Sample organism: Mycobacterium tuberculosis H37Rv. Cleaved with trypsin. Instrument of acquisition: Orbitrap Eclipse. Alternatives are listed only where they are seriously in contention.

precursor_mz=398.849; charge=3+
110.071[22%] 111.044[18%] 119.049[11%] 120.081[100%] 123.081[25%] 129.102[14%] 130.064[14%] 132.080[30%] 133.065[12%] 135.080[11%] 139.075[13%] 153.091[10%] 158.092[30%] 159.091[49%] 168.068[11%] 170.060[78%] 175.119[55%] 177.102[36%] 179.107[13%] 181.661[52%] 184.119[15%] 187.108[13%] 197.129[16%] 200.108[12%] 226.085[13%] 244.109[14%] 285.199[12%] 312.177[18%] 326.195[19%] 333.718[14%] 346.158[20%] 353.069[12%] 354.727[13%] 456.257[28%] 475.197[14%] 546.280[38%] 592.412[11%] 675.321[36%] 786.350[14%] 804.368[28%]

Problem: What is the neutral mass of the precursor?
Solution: 1193.525 Da, the result of (m/z minus 1.00728) times 3.

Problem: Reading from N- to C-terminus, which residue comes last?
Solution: R, arginine.

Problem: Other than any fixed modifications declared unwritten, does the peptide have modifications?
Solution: None.

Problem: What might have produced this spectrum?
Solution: {"WGFEEFSHR": "almost certain"}

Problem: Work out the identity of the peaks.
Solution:
- 110.07: immonium H
- 120.08: immonium F
- 158.09: y1-NH3
- 159.09: immonium W
- 175.12: y1
- 200.11: y3^2
- 244.11: b2
- 312.18: y2
- 546.28: y4
- 675.32: y5
- 786.35: y6-H2O
- 804.37: y6

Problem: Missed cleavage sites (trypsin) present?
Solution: None were missed.

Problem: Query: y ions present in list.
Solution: y1, y2, y3, y4, y5 and y6.

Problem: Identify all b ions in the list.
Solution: b2.